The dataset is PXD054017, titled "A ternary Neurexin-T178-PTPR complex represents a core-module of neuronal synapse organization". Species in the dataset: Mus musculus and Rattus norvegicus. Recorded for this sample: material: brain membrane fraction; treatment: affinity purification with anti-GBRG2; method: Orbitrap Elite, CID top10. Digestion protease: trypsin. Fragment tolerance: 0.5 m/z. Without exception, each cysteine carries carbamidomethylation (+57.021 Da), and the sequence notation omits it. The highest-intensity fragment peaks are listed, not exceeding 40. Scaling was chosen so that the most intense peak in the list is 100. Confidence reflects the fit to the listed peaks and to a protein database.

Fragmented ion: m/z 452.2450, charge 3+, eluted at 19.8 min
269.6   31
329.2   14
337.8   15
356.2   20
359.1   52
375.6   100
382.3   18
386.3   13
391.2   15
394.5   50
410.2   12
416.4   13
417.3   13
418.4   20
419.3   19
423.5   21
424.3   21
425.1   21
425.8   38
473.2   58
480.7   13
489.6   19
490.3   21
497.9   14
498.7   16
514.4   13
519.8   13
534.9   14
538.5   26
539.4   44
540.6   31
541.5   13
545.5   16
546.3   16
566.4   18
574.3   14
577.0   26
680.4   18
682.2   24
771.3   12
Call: ARQPLNTTNPSR
Confidence: 99%
Mods: none
Error: +1.4 ppm
Share of listed intensity explained: 24%
Species: Mus musculus
Observed mass: 1353.713 Da
Residues whose order the peaks leave open: A1-Q3, P4-L5, P10-R12
Interpreted peaks: b3 356.2, y3 359.1, b7-H2O++ 382.3, b7++ 391.2, y4 473.2, b9++ 498.7, b5 566.4, y5 574.3, b6 680.4